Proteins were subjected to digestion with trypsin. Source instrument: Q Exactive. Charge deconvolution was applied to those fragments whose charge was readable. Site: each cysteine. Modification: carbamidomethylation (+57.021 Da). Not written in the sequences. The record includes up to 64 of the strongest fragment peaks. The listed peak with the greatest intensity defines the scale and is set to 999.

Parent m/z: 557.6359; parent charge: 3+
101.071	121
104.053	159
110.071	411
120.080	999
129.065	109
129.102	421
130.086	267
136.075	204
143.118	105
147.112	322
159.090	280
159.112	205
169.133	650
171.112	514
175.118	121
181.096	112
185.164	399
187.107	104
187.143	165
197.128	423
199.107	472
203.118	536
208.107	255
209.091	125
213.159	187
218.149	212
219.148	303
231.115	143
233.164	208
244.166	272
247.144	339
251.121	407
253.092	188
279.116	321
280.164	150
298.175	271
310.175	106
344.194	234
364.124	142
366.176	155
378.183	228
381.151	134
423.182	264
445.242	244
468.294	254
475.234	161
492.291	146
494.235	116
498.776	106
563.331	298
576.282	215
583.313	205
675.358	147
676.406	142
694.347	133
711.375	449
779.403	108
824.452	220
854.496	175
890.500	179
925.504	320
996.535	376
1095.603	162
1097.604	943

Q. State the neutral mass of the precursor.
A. 1669.886 Da, obtained as 3 × (m/z − 1.00728).

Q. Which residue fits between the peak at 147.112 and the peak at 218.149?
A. The peaks are 71.037 apart, matching alanine (A) with residue mass 71.037.

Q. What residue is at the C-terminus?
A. Lysine, symbol K.

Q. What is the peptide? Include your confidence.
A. TPVFMVATLQDHIAK
Certainty: 0.99
Could also be: n/a

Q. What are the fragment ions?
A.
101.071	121 [imm Q]
104.053	159 [imm M]
110.071	411 [imm H]
120.080	999 [imm F]
129.065	109 [none]
129.102	421 [y1-H2O]
130.086	267 [y1-NH3]
136.075	204 [none]
143.118	105 [none]
147.112	322 [y1]
159.090	280 [none]
159.112	205 [none]
169.133	650 [none]
171.112	514 [a2]
175.118	121 [none]
181.096	112 [b2-H2O]
185.164	399 [none]
187.107	104 [none]
187.143	165 [none]
197.128	423 [none]
199.107	472 [b2]
203.118	536 [none]
208.107	255 [none]
209.091	125 [none]
213.159	187 [none]
218.149	212 [y2]
219.148	303 [none]
231.115	143 [none]
233.164	208 [none]
244.166	272 [none]
247.144	339 [none]
251.121	407 [none]
253.092	188 [none]
279.116	321 [none]
280.164	150 [b3-H2O]
298.175	271 [b3]
310.175	106 [none]
344.194	234 [internal PVF]
364.124	142 [none]
366.176	155 [internal DHI]
378.183	228 [internal VFM]
381.151	134 [internal QDH]
423.182	264 [none]
445.242	244 [b4]
468.294	254 [y4]
475.234	161 [internal PVFM]
492.291	146 [none]
494.235	116 [internal LQDH]
498.776	106 [y9^2]
563.331	298 [none]
576.282	215 [b5]
583.313	205 [y5]
675.358	147 [b6]
676.406	142 [none]
694.347	133 [y6-NH3]
711.375	449 [y6]
779.403	108 [none]
824.452	220 [y7]
854.496	175 [none]
890.500	179 [none]
925.504	320 [y8]
996.535	376 [y9]
1095.603	162 [y10]
1097.604	943 [none]